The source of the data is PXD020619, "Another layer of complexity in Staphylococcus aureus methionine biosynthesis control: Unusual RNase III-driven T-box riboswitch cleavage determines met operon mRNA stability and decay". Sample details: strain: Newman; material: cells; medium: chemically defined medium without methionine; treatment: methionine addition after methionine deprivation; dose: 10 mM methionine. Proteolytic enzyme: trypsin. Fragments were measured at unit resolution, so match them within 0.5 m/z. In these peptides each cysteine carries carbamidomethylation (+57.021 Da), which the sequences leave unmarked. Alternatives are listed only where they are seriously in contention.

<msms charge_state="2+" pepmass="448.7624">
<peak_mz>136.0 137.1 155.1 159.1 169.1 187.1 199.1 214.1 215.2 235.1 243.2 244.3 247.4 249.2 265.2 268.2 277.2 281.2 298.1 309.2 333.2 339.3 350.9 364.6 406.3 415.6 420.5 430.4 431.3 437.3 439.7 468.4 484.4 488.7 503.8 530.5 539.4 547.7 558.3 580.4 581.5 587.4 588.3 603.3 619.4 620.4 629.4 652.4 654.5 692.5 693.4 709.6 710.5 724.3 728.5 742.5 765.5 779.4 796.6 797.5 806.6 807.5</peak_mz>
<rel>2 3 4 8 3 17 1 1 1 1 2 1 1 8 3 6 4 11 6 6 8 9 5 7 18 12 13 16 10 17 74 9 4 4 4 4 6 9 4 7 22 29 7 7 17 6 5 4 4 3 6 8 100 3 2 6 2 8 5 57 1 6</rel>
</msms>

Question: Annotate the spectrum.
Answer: 155.1 [y1 +K[Label:13C(6)15N(2)]], 268.2 [y2 +L], 339.3 [y3 +A], 581.5 [y5 +EI], 710.5 [y6 +E], 797.5 [y7 +S], 187.1 [b2 +VS], 558.3 [b5 +EEI], 629.4 [b6 +A], 742.5 [b7 +L], 137.1 [y1-H2O], 692.5 [y6-H2O], 693.4 [y6-NH3], 779.4 [y7-H2O], 169.1 [b2-H2O], 298.1 [b3-H2O], 439.7 [precursor-H2O²⁺]

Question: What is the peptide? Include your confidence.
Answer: VSEEIALK[Label:13C(6)15N(2)] (confidence 99%)